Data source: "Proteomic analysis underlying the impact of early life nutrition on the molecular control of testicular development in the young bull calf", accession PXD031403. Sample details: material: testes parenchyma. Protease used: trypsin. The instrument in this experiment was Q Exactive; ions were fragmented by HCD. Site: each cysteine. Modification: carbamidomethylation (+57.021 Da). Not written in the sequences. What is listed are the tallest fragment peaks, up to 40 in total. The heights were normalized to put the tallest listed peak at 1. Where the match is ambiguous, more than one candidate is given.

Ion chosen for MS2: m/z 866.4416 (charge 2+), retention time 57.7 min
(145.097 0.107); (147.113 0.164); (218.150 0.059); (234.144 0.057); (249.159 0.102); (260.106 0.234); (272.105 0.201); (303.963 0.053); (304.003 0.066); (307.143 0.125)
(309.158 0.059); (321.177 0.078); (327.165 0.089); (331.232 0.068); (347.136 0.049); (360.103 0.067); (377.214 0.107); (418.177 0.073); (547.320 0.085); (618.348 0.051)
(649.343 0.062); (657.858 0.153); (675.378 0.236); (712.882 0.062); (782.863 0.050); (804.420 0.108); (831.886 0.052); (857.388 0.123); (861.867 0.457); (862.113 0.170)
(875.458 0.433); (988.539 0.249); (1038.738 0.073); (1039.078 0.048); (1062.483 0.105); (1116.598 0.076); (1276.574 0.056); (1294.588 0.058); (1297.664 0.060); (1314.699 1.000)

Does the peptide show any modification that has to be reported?
No modifications to list.

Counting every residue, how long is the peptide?
Number of residues: 17.

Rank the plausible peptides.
{"ASMQPTQIAEGAGITTR": "high"}

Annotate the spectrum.
internal MQ at 260.106, b3-H2O at 272.105, internal QPT-H2O at 309.158, internal QPT at 327.165, internal SMQ at 347.136, y3 at 377.214, b4 at 418.177, y5 at 547.320, y13-NH3^2 at 649.343, y13^2 at 657.858, y7 at 675.378, y14-H2O^2 at 712.882, y8 at 804.420, y9 at 875.458, y10 at 988.539, y11 at 1116.598, y13-NH3 at 1297.664, y13 at 1314.699

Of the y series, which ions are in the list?
y3, y5, y7, y8, y9, y10, y11 and y13.